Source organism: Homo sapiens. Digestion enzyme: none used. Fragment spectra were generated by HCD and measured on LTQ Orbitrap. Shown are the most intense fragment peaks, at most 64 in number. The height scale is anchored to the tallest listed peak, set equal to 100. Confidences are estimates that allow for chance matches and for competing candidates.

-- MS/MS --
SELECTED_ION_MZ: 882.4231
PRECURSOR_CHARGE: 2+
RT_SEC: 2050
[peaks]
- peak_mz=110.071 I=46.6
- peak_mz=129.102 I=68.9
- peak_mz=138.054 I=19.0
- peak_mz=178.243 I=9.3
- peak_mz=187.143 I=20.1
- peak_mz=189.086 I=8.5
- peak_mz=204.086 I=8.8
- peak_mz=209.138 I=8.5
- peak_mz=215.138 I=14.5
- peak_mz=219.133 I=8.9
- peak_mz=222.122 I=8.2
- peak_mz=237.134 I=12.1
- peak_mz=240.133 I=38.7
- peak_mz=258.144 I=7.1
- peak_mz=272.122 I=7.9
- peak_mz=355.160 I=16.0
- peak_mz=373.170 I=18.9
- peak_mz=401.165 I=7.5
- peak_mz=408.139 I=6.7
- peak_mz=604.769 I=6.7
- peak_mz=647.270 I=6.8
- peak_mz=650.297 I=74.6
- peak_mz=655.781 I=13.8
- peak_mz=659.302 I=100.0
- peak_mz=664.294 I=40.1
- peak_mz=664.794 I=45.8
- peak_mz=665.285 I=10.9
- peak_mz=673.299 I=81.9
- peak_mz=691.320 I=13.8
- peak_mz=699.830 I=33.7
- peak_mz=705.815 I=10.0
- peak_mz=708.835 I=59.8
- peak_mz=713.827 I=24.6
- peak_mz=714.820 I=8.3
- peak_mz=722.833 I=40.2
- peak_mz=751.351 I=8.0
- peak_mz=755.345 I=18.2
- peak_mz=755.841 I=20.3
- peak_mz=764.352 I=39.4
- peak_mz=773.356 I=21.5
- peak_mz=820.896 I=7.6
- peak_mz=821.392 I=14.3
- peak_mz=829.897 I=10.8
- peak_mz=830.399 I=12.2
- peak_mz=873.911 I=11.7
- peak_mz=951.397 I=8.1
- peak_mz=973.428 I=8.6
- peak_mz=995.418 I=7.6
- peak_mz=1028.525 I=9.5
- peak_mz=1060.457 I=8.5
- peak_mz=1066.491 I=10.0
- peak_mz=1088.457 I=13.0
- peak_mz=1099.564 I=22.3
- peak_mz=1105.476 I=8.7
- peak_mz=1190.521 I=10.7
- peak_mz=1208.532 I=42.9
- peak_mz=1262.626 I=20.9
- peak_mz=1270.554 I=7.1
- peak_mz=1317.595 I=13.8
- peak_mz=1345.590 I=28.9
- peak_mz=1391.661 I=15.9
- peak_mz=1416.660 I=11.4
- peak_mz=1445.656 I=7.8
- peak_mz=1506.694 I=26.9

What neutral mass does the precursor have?
It comes to 1762.832 Da, via (m/z − 1.00728) × 2.

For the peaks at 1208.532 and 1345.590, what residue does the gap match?
The spacing of 137.058 matches histidine (H), whose residue mass is 137.059.

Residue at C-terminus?
The residue is serine (S).

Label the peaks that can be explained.
ion	m/z
y2+	219.133
y9+	1028.525
y10+	1099.564
y11+	1262.626
y12+	1391.661
y13+	1506.694
b2+	258.144
b3+	373.170
b8+	995.418
b10+	1208.532
b10++	604.769
b11+	1345.590
b11++	673.299
b12++	722.833
b13++	773.356
b14++	829.897
b2-H2O+	240.133
b3-H2O+	355.160
b5-H2O+	647.270
b10-H2O+	1190.521
b11-H2O++	664.294
b12-H2O++	713.827
b13-H2O++	764.352
b14-H2O++	820.896
b14-NH3++	821.392
a11+	1317.595
precursor-NH3++	873.911
int(TL-CO)	187.143
int(HV-CO)	209.138
int(TL)	215.138
int(HV)	237.134
int(DEY)	408.139
H immonium	110.071
b11-H2O++ iso1	664.794
b14++ iso1	830.399

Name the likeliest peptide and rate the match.
EKDEYACRVNHVTLS
Est. probability: 99%